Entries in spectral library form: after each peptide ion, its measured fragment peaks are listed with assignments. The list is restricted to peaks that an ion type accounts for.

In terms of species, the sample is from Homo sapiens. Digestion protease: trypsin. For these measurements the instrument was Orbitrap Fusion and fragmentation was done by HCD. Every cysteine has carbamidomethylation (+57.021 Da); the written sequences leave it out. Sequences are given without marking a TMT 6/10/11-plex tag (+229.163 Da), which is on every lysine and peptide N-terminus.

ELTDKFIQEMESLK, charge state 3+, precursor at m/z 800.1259
230.170 100 tag ion
359.212 38 b1
376.275 86 y1
472.296 20 b2
489.360 21 y2
523.317 25 b5++
576.392 61 y3
596.853 78 b6++
653.395 88 b7++
688.372 89 b4
705.435 44 y4
717.423 63 b8++
781.947 83 b9++
794.118 41 prec-H2O+++
794.451 79 prec-NH3+++
836.476 58 y5
847.463 28 b10++
855.996 91 y10++
911.989 48 b11++
955.500 32 b12++
965.519 43 y6
1020.577 31 y13++
1093.576 52 y7
1206.655 24 y8
Confidence: highly likely

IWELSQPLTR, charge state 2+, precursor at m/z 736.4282
159.092 15 W immonium
175.119 31 y1
230.170 100 tag ion
259.140 9 y2-NH3
315.259 39 a1
343.254 65 b1
469.277 20 y4-NH3
486.304 17 y4
529.333 13 b2
658.376 35 b3
701.392 12 y6
771.462 21 b4
814.477 25 y7
858.493 16 b5
943.521 26 y8
968.541 17 b6-H2O
986.551 38 b6
1129.600 91 y9
Confidence: almost certain